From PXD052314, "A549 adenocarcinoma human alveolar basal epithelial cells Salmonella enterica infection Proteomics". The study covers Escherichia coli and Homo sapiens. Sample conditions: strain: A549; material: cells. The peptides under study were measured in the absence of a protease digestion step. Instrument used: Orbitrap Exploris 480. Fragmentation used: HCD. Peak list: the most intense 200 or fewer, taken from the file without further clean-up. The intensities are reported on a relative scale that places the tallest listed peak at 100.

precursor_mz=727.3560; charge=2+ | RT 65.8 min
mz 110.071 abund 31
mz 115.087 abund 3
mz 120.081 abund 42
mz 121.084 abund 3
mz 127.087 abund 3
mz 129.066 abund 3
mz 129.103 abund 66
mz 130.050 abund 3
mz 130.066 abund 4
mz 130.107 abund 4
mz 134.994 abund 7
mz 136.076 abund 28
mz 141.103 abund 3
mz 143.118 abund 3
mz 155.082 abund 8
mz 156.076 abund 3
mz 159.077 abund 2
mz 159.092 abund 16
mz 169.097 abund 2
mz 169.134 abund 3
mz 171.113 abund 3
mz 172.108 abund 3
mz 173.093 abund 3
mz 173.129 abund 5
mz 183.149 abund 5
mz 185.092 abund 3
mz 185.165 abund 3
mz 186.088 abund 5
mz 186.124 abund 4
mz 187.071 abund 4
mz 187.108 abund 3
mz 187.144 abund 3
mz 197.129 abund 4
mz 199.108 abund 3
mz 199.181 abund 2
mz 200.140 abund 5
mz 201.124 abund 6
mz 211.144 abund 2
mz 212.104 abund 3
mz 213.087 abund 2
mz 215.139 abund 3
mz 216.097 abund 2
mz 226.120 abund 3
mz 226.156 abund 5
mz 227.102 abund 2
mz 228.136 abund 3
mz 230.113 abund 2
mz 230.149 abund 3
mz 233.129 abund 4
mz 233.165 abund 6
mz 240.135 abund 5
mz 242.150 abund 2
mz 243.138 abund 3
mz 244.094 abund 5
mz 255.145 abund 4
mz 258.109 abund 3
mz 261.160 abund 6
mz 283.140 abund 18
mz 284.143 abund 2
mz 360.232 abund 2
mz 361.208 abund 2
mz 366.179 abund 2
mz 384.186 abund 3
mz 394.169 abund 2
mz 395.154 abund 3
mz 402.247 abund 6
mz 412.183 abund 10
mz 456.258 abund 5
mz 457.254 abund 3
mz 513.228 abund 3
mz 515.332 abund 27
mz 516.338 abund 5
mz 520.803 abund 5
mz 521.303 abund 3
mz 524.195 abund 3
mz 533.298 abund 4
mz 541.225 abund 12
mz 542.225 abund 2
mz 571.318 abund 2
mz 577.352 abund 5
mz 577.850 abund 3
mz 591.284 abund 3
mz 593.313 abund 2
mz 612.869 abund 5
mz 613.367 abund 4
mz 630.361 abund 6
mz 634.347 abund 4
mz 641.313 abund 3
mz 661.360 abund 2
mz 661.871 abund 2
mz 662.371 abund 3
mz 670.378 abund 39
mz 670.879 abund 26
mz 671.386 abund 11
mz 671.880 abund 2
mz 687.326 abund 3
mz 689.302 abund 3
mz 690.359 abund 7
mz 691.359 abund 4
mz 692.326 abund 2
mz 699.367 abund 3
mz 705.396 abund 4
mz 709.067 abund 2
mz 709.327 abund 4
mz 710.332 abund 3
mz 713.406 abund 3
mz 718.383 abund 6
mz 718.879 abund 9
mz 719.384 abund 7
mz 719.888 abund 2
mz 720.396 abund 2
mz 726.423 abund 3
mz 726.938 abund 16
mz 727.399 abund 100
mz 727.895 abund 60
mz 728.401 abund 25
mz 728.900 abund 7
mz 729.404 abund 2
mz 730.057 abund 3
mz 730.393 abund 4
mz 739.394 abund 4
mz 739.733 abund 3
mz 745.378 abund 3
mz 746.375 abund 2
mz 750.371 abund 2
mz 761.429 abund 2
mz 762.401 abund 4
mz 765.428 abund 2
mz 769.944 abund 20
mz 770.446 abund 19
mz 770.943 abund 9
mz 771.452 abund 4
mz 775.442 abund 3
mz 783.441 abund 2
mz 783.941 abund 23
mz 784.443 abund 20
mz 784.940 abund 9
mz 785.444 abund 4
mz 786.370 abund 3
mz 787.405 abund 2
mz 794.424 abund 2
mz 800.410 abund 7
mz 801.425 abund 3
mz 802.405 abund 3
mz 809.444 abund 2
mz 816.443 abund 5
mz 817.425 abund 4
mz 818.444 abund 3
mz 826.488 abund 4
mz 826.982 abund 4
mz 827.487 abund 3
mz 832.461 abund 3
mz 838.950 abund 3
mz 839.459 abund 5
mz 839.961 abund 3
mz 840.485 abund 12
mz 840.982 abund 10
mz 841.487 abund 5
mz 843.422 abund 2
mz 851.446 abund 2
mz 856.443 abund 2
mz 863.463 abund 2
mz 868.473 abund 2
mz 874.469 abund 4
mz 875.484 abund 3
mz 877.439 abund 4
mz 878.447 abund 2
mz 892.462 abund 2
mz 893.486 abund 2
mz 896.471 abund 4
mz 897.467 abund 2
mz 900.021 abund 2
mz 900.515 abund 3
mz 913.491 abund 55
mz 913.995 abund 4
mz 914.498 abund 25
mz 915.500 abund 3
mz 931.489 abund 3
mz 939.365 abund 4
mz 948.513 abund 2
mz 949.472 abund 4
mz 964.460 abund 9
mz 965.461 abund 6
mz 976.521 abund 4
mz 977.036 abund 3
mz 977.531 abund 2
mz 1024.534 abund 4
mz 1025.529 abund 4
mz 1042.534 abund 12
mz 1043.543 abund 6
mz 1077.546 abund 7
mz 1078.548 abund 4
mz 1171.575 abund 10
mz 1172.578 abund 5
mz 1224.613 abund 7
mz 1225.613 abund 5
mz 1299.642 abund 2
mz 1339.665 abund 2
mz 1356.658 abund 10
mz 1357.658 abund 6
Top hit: PGQEEPWDIRNL - 0.99
Elemental formula: C64H96N18O21
Calculated mass: 1452.6997 Da
Precursor mass error: -1.6 ppm
Share of listed intensity explained: 21%
Bonds covered: 9 of 11
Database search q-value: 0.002
Protein: Ubiquitin-related modifier 1 (URM1, Q9BTM9)
Species: Homo sapiens
Measured neutral mass: 1452.697 Da
Fragment matches: y3 +RNL at 402.247; y4 +I at 515.332; y5 +D at 630.361; y6 +W at 816.443; y7 +P at 913.491; y7^2+ at 457.254; y8 +E at 1042.534; y9 +E at 1171.575; y10 +Q at 1299.642; y11 +G at 1356.658; b2 +PG at 155.082; b3 +Q at 283.140; b4 +E at 412.183; b5 +E at 541.225; y2-18 at 228.136; y7-17 at 896.471; y10-18^2+ at 641.313; b4-18 at 394.169; b4-17 at 395.154; b5-17 at 524.195; a2 at 127.087; a3 at 255.145; a4 at 384.186; a5 at 513.228; int EEPW at 542.225; imm. W at 159.092; b3 isotope at 284.143; y4 isotope at 516.338; y7-17 isotope at 897.467; y7 isotope at 914.498; y7 2nd isotope at 915.500; y8 isotope at 1043.543; y9 isotope at 1172.578; y11 isotope at 1357.658